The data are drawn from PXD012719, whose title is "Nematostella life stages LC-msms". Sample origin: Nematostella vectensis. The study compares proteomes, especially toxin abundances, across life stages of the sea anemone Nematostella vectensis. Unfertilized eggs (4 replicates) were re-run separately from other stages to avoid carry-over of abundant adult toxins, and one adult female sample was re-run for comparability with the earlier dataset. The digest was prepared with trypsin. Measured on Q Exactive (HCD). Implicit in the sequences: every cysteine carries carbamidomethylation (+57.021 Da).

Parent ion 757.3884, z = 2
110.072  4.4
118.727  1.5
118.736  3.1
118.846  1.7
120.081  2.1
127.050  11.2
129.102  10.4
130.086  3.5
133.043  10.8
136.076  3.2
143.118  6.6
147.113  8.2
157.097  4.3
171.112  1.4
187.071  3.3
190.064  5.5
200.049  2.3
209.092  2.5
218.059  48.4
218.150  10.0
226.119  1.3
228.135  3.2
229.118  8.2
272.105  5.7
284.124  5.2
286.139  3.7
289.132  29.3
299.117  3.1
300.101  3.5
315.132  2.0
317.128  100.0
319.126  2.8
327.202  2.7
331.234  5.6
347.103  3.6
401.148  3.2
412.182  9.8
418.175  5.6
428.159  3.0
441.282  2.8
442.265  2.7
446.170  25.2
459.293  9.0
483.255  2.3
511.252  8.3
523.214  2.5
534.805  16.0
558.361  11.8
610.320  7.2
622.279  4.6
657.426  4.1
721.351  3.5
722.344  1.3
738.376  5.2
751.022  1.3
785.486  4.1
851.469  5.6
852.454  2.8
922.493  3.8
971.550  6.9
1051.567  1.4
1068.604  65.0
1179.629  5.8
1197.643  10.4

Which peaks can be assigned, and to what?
[(147.11, "y1"), (218.15, "y2"), (331.23, "y3"), (459.29, "y4"), (558.36, "y5"), (657.43, "y6"), (785.49, "y7"), (971.55, "y9"), (1068.60, "y10"), (534.81, "y10(2+)"), (1197.64, "y11"), (218.06, "b2"), (317.13, "b3"), (446.17, "b4"), (129.10, "y1-H2O"), (130.09, "y1-NH3"), (441.28, "y4-H2O"), (442.27, "y4-NH3"), (1179.63, "y11-H2O"), (200.05, "b2-H2O"), (299.12, "b3-H2O"), (428.16, "b4-H2O"), (133.04, "a1"), (190.06, "a2"), (289.13, "a3"), (418.18, "a4"), (157.10, "internal-GV"), (187.07, "internal-GE"), (228.14, "internal-QV"), (229.12, "internal-VE"), (284.12, "internal-EPG"), (286.14, "internal-GVE"), (315.13, "internal-GEQ"), (327.20, "internal-QVV"), (412.18, "internal-PGEQ"), (511.25, "internal-PGEQV"), (610.32, "internal-PGEQVV")]

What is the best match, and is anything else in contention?
  CGVEPGEQVVQLAK | 99%

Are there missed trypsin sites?
None were missed.

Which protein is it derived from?
D-serine dehydratase-like domain-containing protein (NEMVEDRAFT_v1g216488, A7SRW6), residues 91 to 104.

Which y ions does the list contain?
y1, y2, y3, y4, y5, y6, y7, y9, y10 and y11.